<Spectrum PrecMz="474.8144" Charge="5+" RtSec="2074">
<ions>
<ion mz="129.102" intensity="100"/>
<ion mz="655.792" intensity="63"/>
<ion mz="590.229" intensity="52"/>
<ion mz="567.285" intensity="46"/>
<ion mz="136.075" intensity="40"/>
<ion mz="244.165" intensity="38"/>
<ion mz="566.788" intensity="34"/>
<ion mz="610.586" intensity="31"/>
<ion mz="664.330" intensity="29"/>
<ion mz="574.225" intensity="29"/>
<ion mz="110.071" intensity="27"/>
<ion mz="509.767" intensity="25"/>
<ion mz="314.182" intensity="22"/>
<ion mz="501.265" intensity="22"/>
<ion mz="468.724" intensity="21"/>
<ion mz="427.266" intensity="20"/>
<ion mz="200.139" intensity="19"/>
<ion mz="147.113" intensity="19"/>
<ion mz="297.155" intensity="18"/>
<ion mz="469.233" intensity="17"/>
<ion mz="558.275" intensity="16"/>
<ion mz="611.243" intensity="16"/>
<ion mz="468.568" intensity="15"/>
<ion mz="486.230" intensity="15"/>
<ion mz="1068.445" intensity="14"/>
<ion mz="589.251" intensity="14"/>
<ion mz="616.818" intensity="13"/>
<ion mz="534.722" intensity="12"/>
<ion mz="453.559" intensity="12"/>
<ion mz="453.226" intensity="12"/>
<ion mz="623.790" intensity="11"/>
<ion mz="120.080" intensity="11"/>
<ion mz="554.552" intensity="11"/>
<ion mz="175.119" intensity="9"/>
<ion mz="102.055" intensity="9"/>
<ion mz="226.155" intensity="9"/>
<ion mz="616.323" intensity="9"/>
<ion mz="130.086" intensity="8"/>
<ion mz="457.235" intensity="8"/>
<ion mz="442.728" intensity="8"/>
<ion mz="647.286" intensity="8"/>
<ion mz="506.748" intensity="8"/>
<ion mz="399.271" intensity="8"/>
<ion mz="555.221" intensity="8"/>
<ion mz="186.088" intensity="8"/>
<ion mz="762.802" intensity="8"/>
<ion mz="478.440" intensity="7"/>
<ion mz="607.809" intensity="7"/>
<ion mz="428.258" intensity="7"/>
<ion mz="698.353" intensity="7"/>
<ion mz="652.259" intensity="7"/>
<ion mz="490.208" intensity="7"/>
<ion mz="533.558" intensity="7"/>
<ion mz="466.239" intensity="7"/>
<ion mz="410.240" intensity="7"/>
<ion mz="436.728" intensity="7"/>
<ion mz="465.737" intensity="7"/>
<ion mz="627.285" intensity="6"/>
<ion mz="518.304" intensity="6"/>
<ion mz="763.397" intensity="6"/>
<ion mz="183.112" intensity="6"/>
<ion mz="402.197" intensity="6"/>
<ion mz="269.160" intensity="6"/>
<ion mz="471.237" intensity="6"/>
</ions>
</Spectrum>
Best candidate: KANINPAHVDSEDHM[Oxidation]ESNM[Oxidation]AK 0.90
Calculated monoisotopic mass: 2369.0376 Da; Error: -0.8 ppm; Explained intensity: 31%; Cleavages seen: 8 of 20; Source protein: Elongation factor Ts (tsf, A0A415MTS2); Organism: Bacteroides intestinalis; Order not shown by the fragments: K1-A2, P6-A7, V9-D13, H14-A20
Assignments:
129.10  y1-H2O
610.59  y16³⁺
110.07  Imm-H
314.18  b3
427.27  b4
200.14  b2
147.11  y1
297.16  b3-NH3
1068.45  b19-NH3²⁺
554.55  y14³⁺
102.06  Imm-E
130.09  y1-NH3
399.27  a4
762.80  y13²⁺
490.21  y8²⁺
410.24  b4-NH3
183.11  b2-NH3

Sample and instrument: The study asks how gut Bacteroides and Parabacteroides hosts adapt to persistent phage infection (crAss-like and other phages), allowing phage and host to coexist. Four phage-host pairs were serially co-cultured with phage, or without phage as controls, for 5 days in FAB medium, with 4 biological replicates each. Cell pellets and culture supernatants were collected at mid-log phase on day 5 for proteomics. Enzyme used for proteolysis: trypsin. The spectra come from Orbitrap Exploris 480, and fragmentation was by HCD.